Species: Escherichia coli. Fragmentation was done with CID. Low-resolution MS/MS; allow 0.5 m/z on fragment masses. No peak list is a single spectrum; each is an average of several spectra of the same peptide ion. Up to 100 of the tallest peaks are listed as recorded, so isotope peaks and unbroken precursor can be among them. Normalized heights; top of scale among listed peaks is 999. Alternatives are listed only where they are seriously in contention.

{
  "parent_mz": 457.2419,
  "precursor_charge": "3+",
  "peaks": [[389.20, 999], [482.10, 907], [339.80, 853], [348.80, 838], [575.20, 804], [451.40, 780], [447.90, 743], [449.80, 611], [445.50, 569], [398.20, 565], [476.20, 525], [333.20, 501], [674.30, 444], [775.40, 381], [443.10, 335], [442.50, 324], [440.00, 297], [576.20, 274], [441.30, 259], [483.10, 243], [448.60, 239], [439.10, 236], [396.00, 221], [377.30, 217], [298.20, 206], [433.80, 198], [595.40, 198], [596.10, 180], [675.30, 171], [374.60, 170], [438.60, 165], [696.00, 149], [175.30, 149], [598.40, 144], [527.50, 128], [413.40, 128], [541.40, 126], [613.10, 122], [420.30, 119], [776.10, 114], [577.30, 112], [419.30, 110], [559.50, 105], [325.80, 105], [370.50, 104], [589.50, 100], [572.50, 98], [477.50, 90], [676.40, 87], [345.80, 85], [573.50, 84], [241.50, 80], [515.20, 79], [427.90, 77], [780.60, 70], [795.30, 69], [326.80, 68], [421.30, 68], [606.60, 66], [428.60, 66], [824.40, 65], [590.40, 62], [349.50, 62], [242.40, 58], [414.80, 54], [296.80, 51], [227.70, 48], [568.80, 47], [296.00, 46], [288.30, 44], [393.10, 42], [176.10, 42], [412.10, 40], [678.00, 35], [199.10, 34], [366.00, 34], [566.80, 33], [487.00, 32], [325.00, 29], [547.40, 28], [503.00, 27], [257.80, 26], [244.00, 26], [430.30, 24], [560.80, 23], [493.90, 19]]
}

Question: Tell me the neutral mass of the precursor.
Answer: 1368.704 Da, from (m/z − 1.00728) × 3.

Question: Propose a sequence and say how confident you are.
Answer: GYFNLTVGETLR
Chance of being right: 99%

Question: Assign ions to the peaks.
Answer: b6-18^2 = 339.80; b6^2 = 348.80; y3 = 389.20; b7^2 = 398.20; parent-18^3 = 451.40; b4 = 482.10; b4 13C = 483.10; y5 = 575.20; y5 13C = 576.20; b11^2 = 598.40; y6 = 674.30; y6 13C = 675.30; y7 = 775.40; b7 = 795.30

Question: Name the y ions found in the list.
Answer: y3, y5, y6 and y7.

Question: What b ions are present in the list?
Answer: b4, b6, b7 and b11.